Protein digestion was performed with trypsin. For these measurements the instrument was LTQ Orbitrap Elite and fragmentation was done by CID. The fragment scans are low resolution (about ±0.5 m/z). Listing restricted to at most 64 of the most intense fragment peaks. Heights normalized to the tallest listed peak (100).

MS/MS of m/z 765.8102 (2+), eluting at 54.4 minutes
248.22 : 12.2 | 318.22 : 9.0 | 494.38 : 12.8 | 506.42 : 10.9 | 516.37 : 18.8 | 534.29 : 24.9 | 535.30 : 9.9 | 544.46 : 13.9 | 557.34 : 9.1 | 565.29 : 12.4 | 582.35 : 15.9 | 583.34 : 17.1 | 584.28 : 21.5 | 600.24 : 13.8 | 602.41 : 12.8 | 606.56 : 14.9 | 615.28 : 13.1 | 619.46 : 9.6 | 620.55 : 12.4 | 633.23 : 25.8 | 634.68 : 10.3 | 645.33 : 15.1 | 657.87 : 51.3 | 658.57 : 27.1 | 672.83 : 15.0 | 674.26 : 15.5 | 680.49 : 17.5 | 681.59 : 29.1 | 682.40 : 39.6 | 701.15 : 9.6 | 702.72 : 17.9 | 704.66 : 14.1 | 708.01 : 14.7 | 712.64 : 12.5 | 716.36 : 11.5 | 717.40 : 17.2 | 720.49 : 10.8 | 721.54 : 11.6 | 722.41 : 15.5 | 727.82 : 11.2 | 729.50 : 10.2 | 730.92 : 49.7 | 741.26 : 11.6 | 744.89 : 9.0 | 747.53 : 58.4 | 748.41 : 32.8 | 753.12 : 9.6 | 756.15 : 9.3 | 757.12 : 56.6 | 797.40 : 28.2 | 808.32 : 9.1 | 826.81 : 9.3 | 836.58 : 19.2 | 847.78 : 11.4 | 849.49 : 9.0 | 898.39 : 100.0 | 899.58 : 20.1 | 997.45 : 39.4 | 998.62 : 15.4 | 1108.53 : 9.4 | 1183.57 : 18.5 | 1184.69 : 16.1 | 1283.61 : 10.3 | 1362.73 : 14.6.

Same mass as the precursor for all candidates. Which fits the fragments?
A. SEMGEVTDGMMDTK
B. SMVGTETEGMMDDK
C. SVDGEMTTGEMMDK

A, namely SEMGEVTDGMMDTK.

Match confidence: 0.99
Labelled peaks: y2+ 248.22, y4+ 494.38, b5+ 534.29, b5+ 13C 535.30, b6-H2O+ 615.28, b6+ 633.23, y12++ 657.87, y6+ 682.40, b7-H2O+ 716.36, y13++ 722.41, precursor-H2O++ 757.12, y7+ 797.40, b8+ 849.49, y8+ 898.39, y8+ 13C 899.58, y9+ 997.45, y9+ 13C 998.62, y10-H2O+ 1108.53, y11+ 1183.57, y11+ 13C 1184.69, b12+ 1283.61